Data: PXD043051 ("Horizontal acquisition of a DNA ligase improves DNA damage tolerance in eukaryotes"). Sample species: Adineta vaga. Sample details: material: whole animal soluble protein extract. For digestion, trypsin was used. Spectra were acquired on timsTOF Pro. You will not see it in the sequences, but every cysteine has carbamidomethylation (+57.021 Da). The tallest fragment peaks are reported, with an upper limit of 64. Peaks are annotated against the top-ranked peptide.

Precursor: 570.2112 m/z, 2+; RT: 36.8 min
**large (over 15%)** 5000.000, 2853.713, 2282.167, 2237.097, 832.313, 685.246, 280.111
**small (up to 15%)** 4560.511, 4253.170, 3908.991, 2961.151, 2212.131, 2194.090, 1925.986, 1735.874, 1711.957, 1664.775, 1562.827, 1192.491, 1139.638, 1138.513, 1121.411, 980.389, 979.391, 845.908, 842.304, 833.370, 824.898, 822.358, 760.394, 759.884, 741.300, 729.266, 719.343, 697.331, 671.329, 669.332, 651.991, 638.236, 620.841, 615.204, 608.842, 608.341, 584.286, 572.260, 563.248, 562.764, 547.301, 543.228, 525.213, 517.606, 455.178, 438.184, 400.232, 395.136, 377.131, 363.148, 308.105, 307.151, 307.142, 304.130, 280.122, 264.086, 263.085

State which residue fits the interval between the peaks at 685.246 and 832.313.
A gap of 147.067 fits phenylalanine (F), residue mass 147.068.

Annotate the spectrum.
y_2 at 307.142, y_3 at 438.184, y_4 at 525.213, y_5 at 685.246, y_6 at 832.313, y_7 at 979.391, b_2 at 308.105, b_3 at 455.178, b_4 at 615.204, a_2 at 280.111, internal-FCS at 395.136

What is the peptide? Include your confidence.
* CFFCSMCK (firm)

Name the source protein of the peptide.
LIM zinc-binding domain-containing protein (XAT740_LOCUS14270, A0A814IBH2, Adineta ricciae), residues 153 to 160 (not unique: other genes encoding it, 3).

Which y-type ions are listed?
y2, y3, y4, y5, y6 and y7.

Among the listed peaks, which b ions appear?
b2, b3 and b4.

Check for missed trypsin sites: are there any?
None present.